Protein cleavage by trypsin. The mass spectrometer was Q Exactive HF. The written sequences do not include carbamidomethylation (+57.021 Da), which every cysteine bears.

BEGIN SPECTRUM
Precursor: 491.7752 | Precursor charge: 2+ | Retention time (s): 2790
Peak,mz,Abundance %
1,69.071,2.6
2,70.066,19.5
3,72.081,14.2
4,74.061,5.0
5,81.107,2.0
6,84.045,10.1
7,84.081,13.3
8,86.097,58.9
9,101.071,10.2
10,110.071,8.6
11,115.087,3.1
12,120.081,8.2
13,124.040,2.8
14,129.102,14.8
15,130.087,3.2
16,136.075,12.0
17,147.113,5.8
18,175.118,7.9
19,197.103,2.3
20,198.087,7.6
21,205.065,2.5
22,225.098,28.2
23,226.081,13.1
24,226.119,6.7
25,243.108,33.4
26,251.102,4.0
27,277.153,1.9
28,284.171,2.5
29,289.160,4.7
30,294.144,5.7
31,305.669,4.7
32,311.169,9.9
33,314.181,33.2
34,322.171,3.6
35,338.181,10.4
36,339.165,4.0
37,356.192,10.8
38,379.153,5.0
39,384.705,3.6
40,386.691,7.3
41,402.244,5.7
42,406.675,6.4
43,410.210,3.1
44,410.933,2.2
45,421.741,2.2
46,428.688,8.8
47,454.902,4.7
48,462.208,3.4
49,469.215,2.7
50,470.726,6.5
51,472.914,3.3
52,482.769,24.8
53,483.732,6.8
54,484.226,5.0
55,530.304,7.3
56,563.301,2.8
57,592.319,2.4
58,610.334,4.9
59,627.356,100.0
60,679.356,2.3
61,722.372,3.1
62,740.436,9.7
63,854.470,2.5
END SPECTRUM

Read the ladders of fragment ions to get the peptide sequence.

Precursor at m/z 491.7752 and 2+, hence neutral mass 981.536 Da.

y-ion series, C-terminus onward, starting at 19.018 (water plus a proton):
y1 175.118: +156.100 = R
y2 289.160: +114.042 = N
y3 402.244: +113.084 = L/I
y4 530.304: +128.060 = Q
y5 627.356: +97.052 = P
y6 740.436: +113.080 = L/I
MH+ exceeds the last y ion by 242.11, corresponding to possibly E + L/I, or N + Q (order not shown)

b series from the N-terminal end, starting value H+ (1.007):
b2 243.108: +242.101 = possibly N + Q (order not shown)
b3 356.192: +113.084 = L/I

The steps fix [242.101 Da]LPQLNR, where a mass stands for residues that they leave open. Mass does not tell L from I, so L stands for either.

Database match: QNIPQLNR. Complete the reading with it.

The gap of 242.101 is QN, calculated 242.102.
Total: 981.536 Da calculated, 981.536 Da from the precursor.

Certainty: confident, 99%
Annotation:
* 70.07 = imm. P
* 84.05 = imm. Q-NH3
* 86.10 = imm. L/I
* 101.07 = a1
* 175.12 = y1
* 225.10 = b2-H2O
* 226.08 = b2-NH3
* 226.12 = int PQ
* 243.11 = b2
* 289.16 = y2
* 305.67 = y5-NH3++
* 314.18 = y5++
* 338.18 = b3-H2O
* 339.17 = b3-NH3
* 356.19 = b3
* 402.24 = y3
* 482.77 = precursor-H2O++
* 530.30 = y4
* 610.33 = y5-NH3
* 627.36 = y5
* 740.44 = y6